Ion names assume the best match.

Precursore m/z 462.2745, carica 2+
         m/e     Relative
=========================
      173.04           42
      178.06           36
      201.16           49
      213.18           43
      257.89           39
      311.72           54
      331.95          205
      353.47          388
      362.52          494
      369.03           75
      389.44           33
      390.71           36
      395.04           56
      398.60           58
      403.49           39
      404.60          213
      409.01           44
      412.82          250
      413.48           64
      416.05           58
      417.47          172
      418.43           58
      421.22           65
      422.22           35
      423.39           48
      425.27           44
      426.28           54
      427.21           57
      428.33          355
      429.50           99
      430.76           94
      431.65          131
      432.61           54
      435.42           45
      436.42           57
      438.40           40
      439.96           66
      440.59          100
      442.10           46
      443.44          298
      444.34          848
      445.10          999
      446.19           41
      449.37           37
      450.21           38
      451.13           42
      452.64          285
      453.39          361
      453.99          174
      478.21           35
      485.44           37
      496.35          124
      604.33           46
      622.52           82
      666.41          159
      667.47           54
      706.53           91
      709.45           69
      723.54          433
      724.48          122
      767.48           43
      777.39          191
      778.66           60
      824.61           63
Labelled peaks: 362.52 [y6(2+)]; 723.54 [y6]; 453.39 [precursor-H2O(2+)]; 428.33 [y4]; 412.82 [y7(2+)]; 777.39 [b7]; 496.35 [b4]; 724.48 [y6+i]; 429.50 [y4+i]; 706.53 [b6]; 622.52 [y5]; 824.61 [y7]
Top candidate: VTTH(cam)PLAK
Est. probability: 90%
Elemental formula: C41H70N12O12
Calculated monoisotopic mass: 922.5236 Da
Precursor error: +11.7 ppm
Explained intensity: 31%
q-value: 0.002
Protein: Parkinson disease protein 7 homolog (Park7, Q99LX0)
Neutral mass: 922.534 Da

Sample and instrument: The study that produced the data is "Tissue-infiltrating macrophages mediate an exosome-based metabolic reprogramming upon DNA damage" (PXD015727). The sample was obtained from Mus musculus. Conditions of this sample: run type: fraction series; material: bone marrow-derived macrophage conditioned medium; medium: serum-free medium; time: 24 hours culture; extract: SDS-PAGE gel slices, in-gel trypsin digest. Digest: trypsin. The measurements were made on LTQ Orbitrap. Expect fragment mass errors of up to 0.5 m/z.